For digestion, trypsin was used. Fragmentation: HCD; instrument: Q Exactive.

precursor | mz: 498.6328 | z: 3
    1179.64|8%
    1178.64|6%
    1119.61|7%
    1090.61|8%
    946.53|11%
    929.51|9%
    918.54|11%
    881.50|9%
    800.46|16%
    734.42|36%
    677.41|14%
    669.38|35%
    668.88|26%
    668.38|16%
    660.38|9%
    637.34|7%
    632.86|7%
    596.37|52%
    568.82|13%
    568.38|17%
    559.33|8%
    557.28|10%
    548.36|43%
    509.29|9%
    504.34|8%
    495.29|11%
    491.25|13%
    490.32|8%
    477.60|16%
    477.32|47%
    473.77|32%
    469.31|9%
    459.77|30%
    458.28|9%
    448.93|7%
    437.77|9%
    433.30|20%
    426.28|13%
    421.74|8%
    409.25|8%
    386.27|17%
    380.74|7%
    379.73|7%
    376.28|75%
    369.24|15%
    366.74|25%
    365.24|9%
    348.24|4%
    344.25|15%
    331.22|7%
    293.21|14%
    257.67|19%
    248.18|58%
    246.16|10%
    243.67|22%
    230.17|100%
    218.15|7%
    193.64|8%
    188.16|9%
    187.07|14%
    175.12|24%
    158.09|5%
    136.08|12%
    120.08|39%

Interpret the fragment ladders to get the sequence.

Precursor at m/z 498.6328 and 3+, hence neutral mass 1492.877 Da.

y series read C-terminus first; origin at water plus a proton (19.018):
y1 376.28: +357.26 = K(+229.16)
y2 477.32: +101.04 = T
y3 548.36: +71.04 = A
y4 677.41: +129.05 = E
y5 734.42: +57.01 = G
y6 881.50: +147.08 = F
Subtract the last y ion from the whole peptide (MH+): 612.38 = a gap, left open

Start at 1.007 (a proton) and follow the b series from the N-terminus:
b1 386.27: +385.26 = R with the terminal +229.16
b? 946.53: +560.26 = a gap, left open
Difference between MH+ less water and the last b ion: 529.34 = a gap, left open

Across the two ladders, b 386.27 to the complement of y 881.50: 227.12 = a mass that would fit A + R, or L/I + N, or Q + V

Together the steps give [+229.1629]-R<227.12>FGEATK[+229.1629], with each open stretch written as its mass.

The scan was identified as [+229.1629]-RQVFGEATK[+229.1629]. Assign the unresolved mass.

- QV: calculated 227.127, observed 227.12
Peptide mass: 1492.877 Da (calculated).

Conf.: 0.99
Peak assignments:
230.17 whole tag
376.28 y1
596.37 b3-NH3
477.32 y2
548.36 y3
120.08 Imm-F
734.42 y5
473.77 b6^2+
257.67 b2^2+
386.27 b1
800.46 b5-NH3
187.07 internal GE
677.41 y4
918.54 a6
946.53 b6
881.50 y6
929.51 b6-NH3
509.29 b7^2+
660.38 y4-NH3
193.64 b1^2+
409.25 b5^2+
1090.61 y8-H2O
380.74 b4^2+